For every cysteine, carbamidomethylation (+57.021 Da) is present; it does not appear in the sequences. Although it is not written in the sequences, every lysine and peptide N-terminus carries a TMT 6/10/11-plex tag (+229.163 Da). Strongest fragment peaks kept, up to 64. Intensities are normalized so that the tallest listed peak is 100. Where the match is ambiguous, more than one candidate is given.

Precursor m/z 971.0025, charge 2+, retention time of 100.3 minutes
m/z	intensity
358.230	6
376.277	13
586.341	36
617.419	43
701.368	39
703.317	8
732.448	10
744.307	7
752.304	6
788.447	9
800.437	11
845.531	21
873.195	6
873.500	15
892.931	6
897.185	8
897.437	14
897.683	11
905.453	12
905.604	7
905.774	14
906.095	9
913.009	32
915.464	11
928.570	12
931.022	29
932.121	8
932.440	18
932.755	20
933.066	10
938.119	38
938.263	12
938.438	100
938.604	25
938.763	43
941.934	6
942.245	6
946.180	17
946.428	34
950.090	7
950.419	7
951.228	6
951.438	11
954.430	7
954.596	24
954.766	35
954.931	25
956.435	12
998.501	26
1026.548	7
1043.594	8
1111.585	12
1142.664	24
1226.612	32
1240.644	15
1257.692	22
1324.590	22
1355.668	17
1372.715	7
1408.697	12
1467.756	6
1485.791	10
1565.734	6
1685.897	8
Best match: QLDDVDT[+79.9663]LDLQK - firm, 99%
PTMs: phosphorylation on T7 | Molecular formula: C75[13C]8H140N17[15N]2O31P | Mass error: -0.3 ppm | Intensity explained: 38% | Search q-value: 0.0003 | Protein match: E3 SUMO-protein ligase PIAS, putative (PF3D7_1360700, A0A5K1K9G1) | Position in protein: 476-487 | Organism: Plasmodium falciparum | Order not shown by the fragments: L2-D3, L10-Q11
Interpreted peaks: 358.23 [b(1)+] | 376.28 [y(1)+] | 586.34 [b(3)+] | 617.42 [y(3)+] | 701.37 [b(4)+] | 732.45 [y(4)+] | 800.44 [b(5)+] | 845.53 [y(5)+] | 915.46 [b(6)+] | 928.57 [y(6)-H3PO4+] | 998.50 [b(7)-H3PO4+] | 1026.55 [y(6)+] | 1043.59 [y(7)-H3PO4+] | 1111.59 [b(8)-H3PO4+] | 1142.66 [y(8)-H3PO4+] | 1226.61 [b(9)-H3PO4+] | 1240.64 [y(8)+] | 1257.69 [y(9)-H3PO4+] | 1324.59 [b(9)+] | 1355.67 [y(9)+] | 1372.72 [y(10)-H3PO4+] | 1467.76 [b(11)-H3PO4+] | 1485.79 [y(11)-H3PO4+] | 1565.73 [b(11)+]

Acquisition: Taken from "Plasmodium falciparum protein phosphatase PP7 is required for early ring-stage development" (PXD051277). The sample originates from Plasmodium falciparum 3D7. The protease used was trypsin. Instrument: Orbitrap Eclipse, CID.